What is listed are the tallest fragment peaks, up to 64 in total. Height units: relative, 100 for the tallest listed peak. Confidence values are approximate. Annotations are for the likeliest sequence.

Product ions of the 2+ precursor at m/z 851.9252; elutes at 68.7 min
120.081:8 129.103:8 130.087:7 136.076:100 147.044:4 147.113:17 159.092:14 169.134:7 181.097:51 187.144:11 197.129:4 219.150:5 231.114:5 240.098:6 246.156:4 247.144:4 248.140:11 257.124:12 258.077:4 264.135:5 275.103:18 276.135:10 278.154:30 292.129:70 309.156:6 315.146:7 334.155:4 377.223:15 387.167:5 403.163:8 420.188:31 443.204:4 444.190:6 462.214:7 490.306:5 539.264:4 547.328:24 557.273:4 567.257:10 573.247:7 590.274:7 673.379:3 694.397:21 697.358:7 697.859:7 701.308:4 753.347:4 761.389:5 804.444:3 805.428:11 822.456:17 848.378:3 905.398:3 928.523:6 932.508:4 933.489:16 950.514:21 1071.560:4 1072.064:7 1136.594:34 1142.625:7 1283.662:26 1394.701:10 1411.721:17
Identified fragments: 147.113 [y1 +K]; 278.154 [y2 +M]; 377.223 [y3 +V]; 490.306 [y4 +L]; 547.328 [y5 +G]; 694.397 [y6 +F]; 822.456 [y7 +Q]; 950.514 [y8 +Q]; 1136.594 [y9 +W]; 1283.662 [y10 +F]; 1411.721 [y11 +Q]; 292.129 [b2 +YQ]; 420.188 [b3 +Q]; 567.257 [b4 +F]; 129.103 [y1-18]; 130.087 [y1-17]; 805.428 [y7-17]; 933.489 [y8-17]; 1394.701 [y11-17]; 275.103 [b2-17]; 403.163 [b3-17]; 264.135 [a2]; 539.264 [a4]; 231.114 [int. VM]; 248.140 [int. QF-28]; 257.124 [int. QQ]; 276.135 [int. QF]; 315.146 [int. WQ]; 334.155 [int. FW]; 443.204 [int. WQQ]; 462.214 [int. QFW]; 590.274 [int. QQFW]; 120.081 [F immonium]; 136.076 [Y immonium]; 159.092 [W immonium]
What it could be:
* YQQFWQQFGLVMK - near certain
PTMs: none; Calculated mass: 1701.8337 Da; Error: +1.2 ppm; Explained intensity: 76%; Bond coverage: 11 of 12; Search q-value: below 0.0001; Protein's organism: Photorhabdus laumondii; Neutral mass: 1701.836 Da; Stretches of unproven order: Y1-Q2

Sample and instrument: Sampled organism(s): Photorhabdus laumondii. Proteolysis was carried out with trypsin. Note that the instrument was Q Exactive.